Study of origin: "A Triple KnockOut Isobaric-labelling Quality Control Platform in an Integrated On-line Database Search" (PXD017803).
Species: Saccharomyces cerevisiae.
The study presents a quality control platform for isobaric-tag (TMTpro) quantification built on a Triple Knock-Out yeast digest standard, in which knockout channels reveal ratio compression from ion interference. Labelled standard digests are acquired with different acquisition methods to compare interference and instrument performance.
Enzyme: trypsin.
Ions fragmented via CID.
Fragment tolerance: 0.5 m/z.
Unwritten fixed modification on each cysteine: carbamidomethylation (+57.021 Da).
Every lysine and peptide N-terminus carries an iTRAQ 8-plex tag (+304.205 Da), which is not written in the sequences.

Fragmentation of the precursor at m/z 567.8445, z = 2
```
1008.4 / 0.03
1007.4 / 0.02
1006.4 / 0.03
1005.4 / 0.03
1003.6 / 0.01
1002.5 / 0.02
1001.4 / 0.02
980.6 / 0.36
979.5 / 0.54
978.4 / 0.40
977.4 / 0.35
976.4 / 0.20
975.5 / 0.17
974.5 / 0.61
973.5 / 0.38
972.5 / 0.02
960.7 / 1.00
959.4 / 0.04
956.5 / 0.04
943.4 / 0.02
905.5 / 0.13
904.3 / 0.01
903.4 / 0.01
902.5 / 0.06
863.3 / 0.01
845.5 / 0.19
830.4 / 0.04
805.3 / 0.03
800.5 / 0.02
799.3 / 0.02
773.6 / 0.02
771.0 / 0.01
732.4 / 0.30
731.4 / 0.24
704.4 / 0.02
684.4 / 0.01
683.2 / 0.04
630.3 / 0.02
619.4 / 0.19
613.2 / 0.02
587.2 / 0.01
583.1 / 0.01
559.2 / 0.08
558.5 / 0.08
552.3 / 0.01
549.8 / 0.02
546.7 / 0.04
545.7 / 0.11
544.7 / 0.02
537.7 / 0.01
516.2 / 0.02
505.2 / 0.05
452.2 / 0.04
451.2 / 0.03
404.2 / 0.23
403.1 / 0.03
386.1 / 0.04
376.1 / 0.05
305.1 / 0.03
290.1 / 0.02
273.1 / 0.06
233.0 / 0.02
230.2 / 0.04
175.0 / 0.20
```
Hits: {"VTNIIDR": 0.50, "VTNILDR": 0.50}
Leucine and isoleucine cannot be told apart here.
Measured neutral mass: 1133.674 Da
Matched peaks, taking the likeliest candidate:
y1 175.0
y2-NH3 273.1
y2 290.1
y3-NH3 386.1
y3 403.1
b1 404.2
b2 505.2
y4 516.2
b3 619.4
y5 630.3
y6 731.4
b4 732.4
b5 845.5
b6 960.7